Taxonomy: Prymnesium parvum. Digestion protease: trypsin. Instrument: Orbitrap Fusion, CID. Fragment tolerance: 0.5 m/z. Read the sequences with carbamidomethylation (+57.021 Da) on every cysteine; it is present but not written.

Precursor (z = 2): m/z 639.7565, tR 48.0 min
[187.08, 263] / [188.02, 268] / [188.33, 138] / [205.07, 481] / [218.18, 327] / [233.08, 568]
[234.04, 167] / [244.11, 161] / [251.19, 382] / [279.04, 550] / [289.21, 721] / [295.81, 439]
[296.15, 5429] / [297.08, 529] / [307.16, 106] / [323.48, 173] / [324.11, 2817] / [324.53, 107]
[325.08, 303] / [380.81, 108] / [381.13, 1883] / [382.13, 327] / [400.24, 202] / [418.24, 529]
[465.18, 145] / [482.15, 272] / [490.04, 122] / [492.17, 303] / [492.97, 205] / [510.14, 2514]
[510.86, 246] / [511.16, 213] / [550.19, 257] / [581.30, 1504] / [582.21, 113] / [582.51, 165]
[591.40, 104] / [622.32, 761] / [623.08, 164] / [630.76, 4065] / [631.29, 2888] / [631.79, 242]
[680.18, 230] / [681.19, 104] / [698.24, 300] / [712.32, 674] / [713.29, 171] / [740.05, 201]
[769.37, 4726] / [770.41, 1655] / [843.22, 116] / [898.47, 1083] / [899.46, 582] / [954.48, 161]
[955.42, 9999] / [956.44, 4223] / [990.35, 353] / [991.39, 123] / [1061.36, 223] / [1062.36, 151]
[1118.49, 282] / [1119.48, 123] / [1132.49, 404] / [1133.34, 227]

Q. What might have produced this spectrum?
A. CYGEGMYEAAK (99%)

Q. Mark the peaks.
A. 218.18 -> y_2; 289.21 -> y_3; 418.24 -> y_4; 581.30 -> y_5; 712.32 -> y_6; 769.37 -> y_7; 898.47 -> y_8; 955.42 -> y_9; 1118.49 -> y_10; 324.11 -> b_2; 381.13 -> b_3; 510.14 -> b_4; 698.24 -> b_6; 990.35 -> b_8; 1061.36 -> b_9; 1132.49 -> b_10; 400.24 -> y_4-H2O; 492.17 -> b_4-H2O; 680.18 -> b_6-H2O; 296.15 -> a_2; 482.15 -> a_4; 630.76 -> prec-H2O^2+; 382.13 -> b_3 isotope; 582.21 -> y_5 isotope; 681.19 -> b_6-H2O isotope; 713.29 -> y_6 isotope; 770.41 -> y_7 isotope; 899.46 -> y_8 isotope; 956.44 -> y_9 isotope; 991.39 -> b_8 isotope; 1062.36 -> b_9 isotope; 1119.48 -> y_10 isotope; 1133.34 -> b_10 isotope

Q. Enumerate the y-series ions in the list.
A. y2, y3, y4, y5, y6, y7, y8, y9 and y10.